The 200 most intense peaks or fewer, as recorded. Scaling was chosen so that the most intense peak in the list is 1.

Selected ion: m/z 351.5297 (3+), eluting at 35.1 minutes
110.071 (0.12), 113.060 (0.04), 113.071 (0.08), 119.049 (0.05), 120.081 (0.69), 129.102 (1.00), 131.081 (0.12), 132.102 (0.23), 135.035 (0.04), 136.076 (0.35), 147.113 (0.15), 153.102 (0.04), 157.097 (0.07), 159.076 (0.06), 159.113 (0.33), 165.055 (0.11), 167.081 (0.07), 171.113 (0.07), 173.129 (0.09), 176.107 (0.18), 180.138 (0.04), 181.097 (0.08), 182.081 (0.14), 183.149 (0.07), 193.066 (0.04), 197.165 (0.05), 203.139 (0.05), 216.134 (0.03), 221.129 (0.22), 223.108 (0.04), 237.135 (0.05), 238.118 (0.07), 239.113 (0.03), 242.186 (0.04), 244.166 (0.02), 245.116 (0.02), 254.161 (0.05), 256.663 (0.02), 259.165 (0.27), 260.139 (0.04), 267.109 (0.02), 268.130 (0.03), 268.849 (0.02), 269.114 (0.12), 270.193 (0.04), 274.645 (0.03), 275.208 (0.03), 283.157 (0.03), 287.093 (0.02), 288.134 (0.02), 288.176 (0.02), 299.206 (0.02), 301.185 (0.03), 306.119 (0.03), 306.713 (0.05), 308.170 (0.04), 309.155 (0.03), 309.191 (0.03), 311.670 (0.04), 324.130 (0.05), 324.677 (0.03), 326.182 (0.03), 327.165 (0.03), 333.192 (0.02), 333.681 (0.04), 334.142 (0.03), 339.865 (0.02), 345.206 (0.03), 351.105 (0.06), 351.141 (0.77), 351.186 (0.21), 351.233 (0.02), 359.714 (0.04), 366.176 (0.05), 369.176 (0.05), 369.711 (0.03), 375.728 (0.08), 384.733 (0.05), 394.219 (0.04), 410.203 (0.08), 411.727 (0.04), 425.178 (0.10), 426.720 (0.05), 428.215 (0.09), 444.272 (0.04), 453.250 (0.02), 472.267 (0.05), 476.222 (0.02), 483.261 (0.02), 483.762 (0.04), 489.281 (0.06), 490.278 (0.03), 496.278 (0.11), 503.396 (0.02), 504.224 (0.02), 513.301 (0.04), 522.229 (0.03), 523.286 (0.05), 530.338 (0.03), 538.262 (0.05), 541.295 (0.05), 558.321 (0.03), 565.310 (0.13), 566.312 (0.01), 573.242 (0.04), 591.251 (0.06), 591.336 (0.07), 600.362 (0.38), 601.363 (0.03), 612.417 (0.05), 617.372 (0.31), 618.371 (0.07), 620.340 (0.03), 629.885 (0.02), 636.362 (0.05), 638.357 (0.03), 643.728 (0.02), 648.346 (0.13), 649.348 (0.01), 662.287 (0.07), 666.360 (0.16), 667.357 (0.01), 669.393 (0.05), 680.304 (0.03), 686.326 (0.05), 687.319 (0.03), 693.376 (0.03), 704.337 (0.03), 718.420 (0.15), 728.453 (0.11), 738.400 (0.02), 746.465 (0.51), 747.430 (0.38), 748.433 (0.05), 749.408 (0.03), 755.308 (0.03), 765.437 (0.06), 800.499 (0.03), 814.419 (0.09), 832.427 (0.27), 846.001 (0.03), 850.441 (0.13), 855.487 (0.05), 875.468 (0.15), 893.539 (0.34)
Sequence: KIGEHTPSAL (prob. 0.90)
Chemical formula: C46H77N13O15
Theoretical neutral mass: 1051.5662 Da
Intensity explained: 11%
Bonds covered: 6 of 9
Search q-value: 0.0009
Protein: Fructose-bisphosphate aldolase A (ALDOA, P04075)
Residues: 153-162
Species: Homo sapiens
Interpreted peaks: imm(H) = 110.071, y1 = 132.102, y2 = 203.139, b2 = 242.186, b5-NH3(2+) = 274.645, b5(2+) = 283.157, b3 = 299.206, b6-H2O(2+) = 324.677, b6(2+) = 333.681, b5 = 565.310, b5+i = 566.312, a6 = 638.357, b6-H2O = 648.346, b6-H2O+i = 649.348, b6 = 666.360, b6+i = 667.357, b8-H2O = 832.427, b8 = 850.441

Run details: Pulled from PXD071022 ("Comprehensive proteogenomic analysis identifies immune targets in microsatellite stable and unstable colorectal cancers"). Material from Homo sapiens was analysed. The peptides were not produced by a protease digestion step. The instrument was Orbitrap Ascend.